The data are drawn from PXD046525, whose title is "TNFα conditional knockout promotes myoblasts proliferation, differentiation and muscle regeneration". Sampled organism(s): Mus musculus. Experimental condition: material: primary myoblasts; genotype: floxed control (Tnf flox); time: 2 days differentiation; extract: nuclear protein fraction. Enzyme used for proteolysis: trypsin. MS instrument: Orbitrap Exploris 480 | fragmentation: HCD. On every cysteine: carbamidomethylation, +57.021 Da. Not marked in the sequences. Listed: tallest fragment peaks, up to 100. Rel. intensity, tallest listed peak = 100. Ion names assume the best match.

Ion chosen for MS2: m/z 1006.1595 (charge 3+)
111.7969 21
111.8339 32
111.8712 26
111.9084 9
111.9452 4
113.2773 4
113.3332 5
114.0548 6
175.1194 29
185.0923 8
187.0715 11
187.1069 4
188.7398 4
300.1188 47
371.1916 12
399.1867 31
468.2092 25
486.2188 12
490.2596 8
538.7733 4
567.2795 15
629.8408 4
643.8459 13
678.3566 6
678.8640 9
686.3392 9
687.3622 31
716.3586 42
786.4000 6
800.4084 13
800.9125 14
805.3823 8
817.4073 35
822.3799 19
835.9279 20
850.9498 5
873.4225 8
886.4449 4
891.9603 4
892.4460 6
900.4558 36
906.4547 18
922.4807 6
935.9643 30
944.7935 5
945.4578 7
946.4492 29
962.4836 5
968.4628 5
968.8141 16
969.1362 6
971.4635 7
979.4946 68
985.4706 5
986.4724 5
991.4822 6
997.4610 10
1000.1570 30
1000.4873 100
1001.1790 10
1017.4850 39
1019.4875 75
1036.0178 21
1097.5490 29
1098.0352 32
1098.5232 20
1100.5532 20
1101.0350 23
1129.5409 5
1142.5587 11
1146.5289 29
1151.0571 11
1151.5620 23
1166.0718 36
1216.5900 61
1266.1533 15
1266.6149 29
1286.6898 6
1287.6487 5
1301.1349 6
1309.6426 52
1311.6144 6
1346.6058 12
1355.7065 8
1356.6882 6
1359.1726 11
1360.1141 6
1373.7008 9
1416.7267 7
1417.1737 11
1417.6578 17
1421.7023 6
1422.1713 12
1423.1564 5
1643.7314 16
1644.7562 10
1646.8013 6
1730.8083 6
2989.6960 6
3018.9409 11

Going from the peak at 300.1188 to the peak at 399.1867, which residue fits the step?
A residue mass of 99.0684, that of valine (V), matches the observed gap of 99.0679.

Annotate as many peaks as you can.
1000.4873: b19++
1019.4875: y19++
979.4946: b9
1216.5900: y22++
1309.6426: y24++
300.1188: b3
716.3586: y6
1017.4850: y9
900.4558: b17++
1166.0718: y21++
817.4073: y7
399.1867: b4
687.3622: b13++
1000.1570: p-H2O+++
935.9643: b18++
175.1194: y1
946.4492: y8
1146.5289: y10
1097.5490: y20++
468.2092: b5-H2O
1151.5620: b22++ iso1
1036.0178: b20++
835.9279: b16++
822.3799: y15++
906.4547: y25+++
1417.6578: y13
1643.7314: y15
567.2795: b6-H2O
800.9125: b15++ iso1
643.8459: b12++
800.4084: b15++
1346.6058: y12
371.1916: a4
486.2188: b5
1151.0571: b22++
1142.5587: b22-NH3++
187.0715: int. AD
1359.1726: y25++
686.3392: b7
1373.7008: b13
678.8640: b13-H2O++ iso1
185.0923: b2
490.2596: y4
1355.7065: b13-H2O
805.3823: b8-H2O
114.0548: b1
678.3566: b13-H2O++
1301.1349: y24-NH3++
1286.6898: b12
1356.6882: b13-NH3
991.4822: b19-H2O++
962.4836: b9-NH3
944.7935: y26+++
538.7733: b10++
187.1069: int. VS

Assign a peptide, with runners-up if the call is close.
(+42.01)-AADVSVTHRPPLSPEAEAEAETPETVDR, 99%